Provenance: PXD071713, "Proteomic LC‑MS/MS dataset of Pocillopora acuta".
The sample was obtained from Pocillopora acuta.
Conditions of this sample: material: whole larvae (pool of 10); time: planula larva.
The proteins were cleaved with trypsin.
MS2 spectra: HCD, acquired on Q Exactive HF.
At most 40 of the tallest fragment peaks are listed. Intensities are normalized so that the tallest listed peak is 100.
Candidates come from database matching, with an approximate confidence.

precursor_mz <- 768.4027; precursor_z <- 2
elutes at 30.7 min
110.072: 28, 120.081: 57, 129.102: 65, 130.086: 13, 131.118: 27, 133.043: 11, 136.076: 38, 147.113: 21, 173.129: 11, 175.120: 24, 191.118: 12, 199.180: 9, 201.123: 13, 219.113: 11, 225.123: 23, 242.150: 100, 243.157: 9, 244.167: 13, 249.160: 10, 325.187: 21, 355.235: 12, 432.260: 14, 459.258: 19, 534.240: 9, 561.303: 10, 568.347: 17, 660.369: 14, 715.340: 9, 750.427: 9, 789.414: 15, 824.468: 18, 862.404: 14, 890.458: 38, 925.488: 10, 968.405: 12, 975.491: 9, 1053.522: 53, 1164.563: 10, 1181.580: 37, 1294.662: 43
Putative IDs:
1) LQIQYTEVEGSIR [0.90]
Modified residues: none; Formula: C67H110N18O23; Theoretical neutral mass: 1534.7991 Da; Explained intensity: 51%; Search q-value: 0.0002; Residues the ladder does not order: L1-Q2, G10-I12
Interpreted peaks:
m/z 136.076: Imm-Y
m/z 173.129: internal SI-CO
m/z 175.120: y1
m/z 201.123: internal SI
m/z 225.123: b2-NH3
m/z 242.150: b2
m/z 355.235: b3
m/z 432.260: y4
m/z 561.303: y5
m/z 660.369: y6
m/z 789.414: y7
m/z 890.458: y8
m/z 1053.522: y9
m/z 1164.563: y10-NH3
m/z 1181.580: y10
m/z 1294.662: y11